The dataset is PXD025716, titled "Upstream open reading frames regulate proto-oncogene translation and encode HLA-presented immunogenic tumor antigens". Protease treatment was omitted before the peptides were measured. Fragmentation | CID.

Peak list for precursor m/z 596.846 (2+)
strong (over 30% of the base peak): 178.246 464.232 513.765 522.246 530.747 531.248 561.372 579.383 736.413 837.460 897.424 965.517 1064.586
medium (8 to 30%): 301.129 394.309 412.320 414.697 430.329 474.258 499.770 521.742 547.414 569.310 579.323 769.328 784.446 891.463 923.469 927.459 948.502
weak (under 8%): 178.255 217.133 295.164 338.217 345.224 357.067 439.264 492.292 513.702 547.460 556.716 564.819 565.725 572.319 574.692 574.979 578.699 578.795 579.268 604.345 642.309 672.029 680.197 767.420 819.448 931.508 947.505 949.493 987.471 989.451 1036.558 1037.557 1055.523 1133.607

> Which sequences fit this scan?
KVQTFPFLGR [firm, 99%]

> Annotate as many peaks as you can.
y3 = 345.224, y4 = 492.292, y6 = 736.413, y7 = 837.460, y8 = 965.517, y9 = 1064.586, b5 = 604.345, y5-NH3 = 572.319, y7-H2O = 819.448, y8-H2O = 947.505, y8-H2O^2 = 474.258, b3-H2O = 338.217, b4-H2O = 439.264

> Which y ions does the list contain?
y3, y4, y6, y7, y8 and y9.

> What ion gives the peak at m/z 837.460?
The peak at m/z 837.460 is assigned to y7, which represents the last 7 residues (TFPFLGR), charge 1+.

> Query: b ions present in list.
b5.